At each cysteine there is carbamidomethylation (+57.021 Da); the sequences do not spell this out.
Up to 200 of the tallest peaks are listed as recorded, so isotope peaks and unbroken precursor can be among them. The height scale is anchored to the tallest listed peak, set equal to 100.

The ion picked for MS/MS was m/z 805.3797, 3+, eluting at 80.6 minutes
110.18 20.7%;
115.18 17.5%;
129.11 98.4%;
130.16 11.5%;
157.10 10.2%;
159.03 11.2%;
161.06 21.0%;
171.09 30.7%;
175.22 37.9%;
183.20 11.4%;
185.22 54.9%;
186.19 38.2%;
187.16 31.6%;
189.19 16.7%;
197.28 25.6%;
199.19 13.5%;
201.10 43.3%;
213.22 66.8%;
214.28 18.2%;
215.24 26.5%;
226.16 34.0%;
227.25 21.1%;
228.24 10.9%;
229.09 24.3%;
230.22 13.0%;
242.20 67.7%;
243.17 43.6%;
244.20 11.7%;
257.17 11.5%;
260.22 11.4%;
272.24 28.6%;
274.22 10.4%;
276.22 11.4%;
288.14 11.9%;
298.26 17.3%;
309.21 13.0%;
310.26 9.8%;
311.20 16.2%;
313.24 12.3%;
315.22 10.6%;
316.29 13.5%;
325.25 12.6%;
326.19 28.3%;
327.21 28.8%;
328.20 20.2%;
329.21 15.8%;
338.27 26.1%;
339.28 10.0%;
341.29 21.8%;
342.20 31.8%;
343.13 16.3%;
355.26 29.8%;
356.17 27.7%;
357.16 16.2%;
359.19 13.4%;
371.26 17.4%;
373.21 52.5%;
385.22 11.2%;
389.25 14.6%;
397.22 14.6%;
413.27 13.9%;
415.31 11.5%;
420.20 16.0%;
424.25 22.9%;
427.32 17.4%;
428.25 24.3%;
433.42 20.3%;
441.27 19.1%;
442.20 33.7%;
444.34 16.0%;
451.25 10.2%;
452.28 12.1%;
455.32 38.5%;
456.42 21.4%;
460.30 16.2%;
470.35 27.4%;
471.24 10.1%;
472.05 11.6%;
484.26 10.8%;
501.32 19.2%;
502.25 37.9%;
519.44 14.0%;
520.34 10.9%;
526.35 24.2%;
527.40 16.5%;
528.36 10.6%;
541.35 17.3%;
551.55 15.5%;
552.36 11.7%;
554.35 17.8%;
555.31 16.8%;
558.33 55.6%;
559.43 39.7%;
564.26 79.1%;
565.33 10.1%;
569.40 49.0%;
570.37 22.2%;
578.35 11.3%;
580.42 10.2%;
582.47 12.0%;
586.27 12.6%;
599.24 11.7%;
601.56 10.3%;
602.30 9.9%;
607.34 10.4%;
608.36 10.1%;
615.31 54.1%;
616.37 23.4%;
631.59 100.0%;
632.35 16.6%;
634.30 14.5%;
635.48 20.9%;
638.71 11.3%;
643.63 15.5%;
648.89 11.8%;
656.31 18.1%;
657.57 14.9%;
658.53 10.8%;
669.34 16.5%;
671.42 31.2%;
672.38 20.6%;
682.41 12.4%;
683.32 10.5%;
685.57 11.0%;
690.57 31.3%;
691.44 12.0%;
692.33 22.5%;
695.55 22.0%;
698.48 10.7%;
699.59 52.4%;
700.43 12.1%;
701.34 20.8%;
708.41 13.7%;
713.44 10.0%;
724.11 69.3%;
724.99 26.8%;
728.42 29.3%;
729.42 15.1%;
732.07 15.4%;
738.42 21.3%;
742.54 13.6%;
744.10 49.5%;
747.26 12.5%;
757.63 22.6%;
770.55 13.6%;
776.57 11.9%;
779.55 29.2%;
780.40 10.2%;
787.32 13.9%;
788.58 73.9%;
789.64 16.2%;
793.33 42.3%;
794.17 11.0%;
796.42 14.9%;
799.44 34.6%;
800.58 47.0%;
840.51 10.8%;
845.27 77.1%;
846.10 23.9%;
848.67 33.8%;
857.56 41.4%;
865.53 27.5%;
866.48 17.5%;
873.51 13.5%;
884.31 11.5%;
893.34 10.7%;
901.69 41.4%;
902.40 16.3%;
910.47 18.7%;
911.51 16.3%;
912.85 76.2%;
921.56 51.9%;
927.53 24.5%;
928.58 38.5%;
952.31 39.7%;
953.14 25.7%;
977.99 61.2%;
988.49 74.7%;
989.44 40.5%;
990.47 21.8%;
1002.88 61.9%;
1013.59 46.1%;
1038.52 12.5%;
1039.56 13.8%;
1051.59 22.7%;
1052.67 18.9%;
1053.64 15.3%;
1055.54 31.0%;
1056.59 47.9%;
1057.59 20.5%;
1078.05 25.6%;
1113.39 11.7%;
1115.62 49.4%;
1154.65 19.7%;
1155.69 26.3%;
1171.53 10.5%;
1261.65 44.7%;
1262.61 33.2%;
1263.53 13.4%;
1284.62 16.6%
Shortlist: {"TSAEALQQAIDDNFW(diox)KPEYR": "probable"}
Modifications: dioxidation on W15; Mass error: -0.6 ppm; Matched intensity: 12%; Backbone bonds with an ion: 13 of 19
Peak labels:
y4+: 564.26
y15++: 977.99
y14++: 921.56
y16++ or b10+: 1013.59
y12++: 793.33
y13++: 857.56
y1+: 175.22
parent-H2O+++: 799.44
y2+: 338.27
y17++: 1078.05
y5+: 692.33
b7+ or y10++: 701.34
y6+: 910.47
b2+: 189.19
b5+: 460.30
b4+: 389.25
b3+: 260.22
y8+: 1171.53
y4+ isotope: 565.33

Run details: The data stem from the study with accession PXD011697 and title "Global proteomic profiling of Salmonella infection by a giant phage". Conditions of this sample: organism: Salmonella enterica serovar Typhimurium; material: cells; medium: M9CA medium with glucose. Enzyme: trypsin. Instrument | Orbitrap Fusion Lumos. MS2 resolution: low (0.5 m/z tolerance).